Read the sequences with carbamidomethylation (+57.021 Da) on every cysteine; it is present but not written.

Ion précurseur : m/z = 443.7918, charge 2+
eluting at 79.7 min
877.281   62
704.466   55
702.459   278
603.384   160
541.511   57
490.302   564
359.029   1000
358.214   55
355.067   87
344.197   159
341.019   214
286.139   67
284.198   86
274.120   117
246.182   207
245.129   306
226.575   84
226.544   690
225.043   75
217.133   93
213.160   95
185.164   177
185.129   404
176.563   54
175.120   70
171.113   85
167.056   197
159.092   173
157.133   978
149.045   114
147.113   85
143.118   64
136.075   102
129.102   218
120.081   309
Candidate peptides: {"ALVLPFVK": "99%"}
Modified residues: none | Monoisotopic mass: 885.5688 Da | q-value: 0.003 | Source protein: Uncharacterized protein (Ferpe_1916, H9UEM2) | Position in protein: 293-300 | Taxon: Fervidobacterium pennivorans | Neutral mass: 885.569 Da | Stretches of unproven order: A1-L2, P5-F6
Annotated peaks:
877.281   62 unassigned
704.466   55 unassigned
702.459   278 y6
603.384   160 y5
541.511   57 unassigned
490.302   564 y4
359.029   1000 unassigned
358.214   55 LPF internal
355.067   87 unassigned
344.197   159 PFV internal
341.019   214 unassigned
286.139   67 unassigned
284.198   86 b3
274.120   117 unassigned
246.182   207 y2
245.129   306 PF internal
226.575   84 unassigned
226.544   690 unassigned
225.043   75 unassigned
217.133   93 PF-CO internal
213.160   95 LV internal
185.164   177 LV-CO internal
185.129   404 b2
176.563   54 unassigned
175.120   70 unassigned
171.113   85 unassigned
167.056   197 unassigned
159.092   173 unassigned
157.133   978 a2
149.045   114 unassigned
147.113   85 y1
143.118   64 unassigned
136.075   102 unassigned
129.102   218 y1-H2O
120.081   309 imm. F

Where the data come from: Sample source (organism): Fervidobacterium pennivorans DSM 9078. Conditions of this sample: strain: DSM 9078; genome: CP003260. The protease used was trypsin. The experiment used Orbitrap Exploris 480 as its mass spectrometer.